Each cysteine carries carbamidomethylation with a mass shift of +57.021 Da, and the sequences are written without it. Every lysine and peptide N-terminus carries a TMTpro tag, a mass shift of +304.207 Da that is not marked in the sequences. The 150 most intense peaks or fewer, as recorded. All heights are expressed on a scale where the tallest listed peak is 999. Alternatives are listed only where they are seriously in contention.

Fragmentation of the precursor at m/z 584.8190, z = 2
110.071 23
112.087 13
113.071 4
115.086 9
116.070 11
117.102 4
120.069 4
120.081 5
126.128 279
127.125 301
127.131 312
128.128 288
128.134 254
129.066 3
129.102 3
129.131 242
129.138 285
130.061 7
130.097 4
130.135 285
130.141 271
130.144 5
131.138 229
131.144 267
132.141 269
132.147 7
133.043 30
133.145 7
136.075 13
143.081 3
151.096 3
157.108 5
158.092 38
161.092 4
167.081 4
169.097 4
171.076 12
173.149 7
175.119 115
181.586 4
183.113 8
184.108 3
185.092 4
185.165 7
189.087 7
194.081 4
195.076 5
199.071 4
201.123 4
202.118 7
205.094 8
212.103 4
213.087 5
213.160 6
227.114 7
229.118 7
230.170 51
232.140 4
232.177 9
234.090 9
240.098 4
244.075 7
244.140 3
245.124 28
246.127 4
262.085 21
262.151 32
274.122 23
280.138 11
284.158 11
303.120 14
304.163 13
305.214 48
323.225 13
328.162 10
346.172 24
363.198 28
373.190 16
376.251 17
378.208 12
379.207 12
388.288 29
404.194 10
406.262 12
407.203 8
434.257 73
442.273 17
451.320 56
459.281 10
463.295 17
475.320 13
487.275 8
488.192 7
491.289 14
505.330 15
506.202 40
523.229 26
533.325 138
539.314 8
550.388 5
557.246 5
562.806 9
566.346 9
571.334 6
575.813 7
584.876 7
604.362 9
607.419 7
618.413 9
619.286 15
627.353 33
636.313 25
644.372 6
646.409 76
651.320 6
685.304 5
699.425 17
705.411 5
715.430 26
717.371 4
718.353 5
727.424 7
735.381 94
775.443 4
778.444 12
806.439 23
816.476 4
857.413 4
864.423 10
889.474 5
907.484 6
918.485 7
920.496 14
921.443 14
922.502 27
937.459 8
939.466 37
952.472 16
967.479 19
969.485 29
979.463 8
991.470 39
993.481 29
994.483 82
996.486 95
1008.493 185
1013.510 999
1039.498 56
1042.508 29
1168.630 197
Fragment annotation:
  112.087 immonium R-NH3
  126.128 tag reporter
  127.125 tag reporter
  127.131 tag reporter
  128.128 tag reporter
  128.134 tag reporter
  129.131 tag reporter
  129.138 tag reporter
  130.135 tag reporter
  130.141 tag reporter
  130.144 tag reporter
  131.138 tag reporter
  131.144 tag reporter
  132.141 tag reporter
  132.147 tag reporter
  133.043 immonium C(cam)
  133.145 tag reporter
  157.108 y1-H2O
  158.092 y1-NH3
  175.119 y1
  244.140 y2-H2O
  245.124 y2-NH3
  246.127 y2-NH3 iso1
  262.151 y2
  305.214 whole tag
  346.172 y3-NH3
  363.198 y3
  373.190 int. VIC
  406.262 a1
  434.257 b1
  505.330 a2
  506.202 y4-NH3
  523.229 y4
  533.325 b2
  575.813 parent-H2O++
  618.413 a3
  619.286 y5-NH3
  636.313 y5
  646.409 b3
  717.371 y6-H2O
  718.353 y6-NH3
  735.381 y6
  778.444 a4
  806.439 b4
  889.474 b5-H2O
  907.484 b5
  1168.630 parent
Possible sequences:
- EVICTSR (0.99)
Chemical formula: C42[13C]7H86N12[15N]2O16S; Calculated mass: 1167.6242 Da; Matched intensity: 64%; Bonds covered: 6 of 6; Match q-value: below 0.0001; Observed mass: 1167.623 Da; Order not fixed by the main ion series: none

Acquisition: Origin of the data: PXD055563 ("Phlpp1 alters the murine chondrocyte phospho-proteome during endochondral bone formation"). The sample under study is from Mus musculus. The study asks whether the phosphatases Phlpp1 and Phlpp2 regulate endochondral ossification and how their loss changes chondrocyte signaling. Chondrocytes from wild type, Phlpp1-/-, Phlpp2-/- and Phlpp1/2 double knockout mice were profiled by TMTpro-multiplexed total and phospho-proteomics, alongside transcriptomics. Sample details: material: chondrocytes; extract: total protein (unenriched); fraction: 09. Protease: trypsin. Recorded on Orbitrap Fusion Lumos.